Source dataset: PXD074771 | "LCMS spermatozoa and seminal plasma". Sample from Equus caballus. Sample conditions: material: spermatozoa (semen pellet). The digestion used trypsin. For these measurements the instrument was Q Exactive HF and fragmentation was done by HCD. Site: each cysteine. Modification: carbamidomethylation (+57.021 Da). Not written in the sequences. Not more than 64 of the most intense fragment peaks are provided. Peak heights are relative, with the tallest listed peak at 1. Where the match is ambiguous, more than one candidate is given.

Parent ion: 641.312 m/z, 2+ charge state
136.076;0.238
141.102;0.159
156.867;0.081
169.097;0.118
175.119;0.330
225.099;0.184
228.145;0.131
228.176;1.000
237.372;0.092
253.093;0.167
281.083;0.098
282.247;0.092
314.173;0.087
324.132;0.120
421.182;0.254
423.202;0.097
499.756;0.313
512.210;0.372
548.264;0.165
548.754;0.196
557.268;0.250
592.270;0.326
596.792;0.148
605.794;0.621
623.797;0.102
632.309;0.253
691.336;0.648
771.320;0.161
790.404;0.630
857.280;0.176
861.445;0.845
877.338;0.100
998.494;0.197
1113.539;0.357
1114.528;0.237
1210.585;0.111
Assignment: APN[+0.9840]HAVVSQSDR
Confidence: firm
Alternative assignments: nothing close
Modified residues: deamidation on N3 | Elemental formula: C52H84N18O20 | Calculated mass: 1280.6109 Da | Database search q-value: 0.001 | Protein: Lactotransferrin (LTF, O77811) | Protein positions: 598-609 | Species: Equus caballus | Order taken from the database: S8-D11
Matched peaks:
| m/z | ion |
|---|---|
| 175.119 | y1 |
| 592.270 | y5 |
| 691.336 | y6 |
| 790.404 | y7 |
| 861.445 | y8 |
| 998.494 | y9 |
| 499.756 | y9++ |
| 1113.539 | y10 |
| 557.268 | y10++ |
| 1210.585 | y11 |
| 605.794 | y11++ |
| 169.097 | b2 |
| 421.182 | b4 |
| 548.264 | y10-H2O++ |
| 548.754 | y10-NH3++ |
| 596.792 | y11-H2O++ |
| 141.102 | a2 |
| 632.309 | parent-H2O++ |
| 225.099 | internal-N[+0.9840]H-CO |
| 253.093 | internal-N[+0.9840]H |
| 324.132 | internal-N[+0.9840]HA |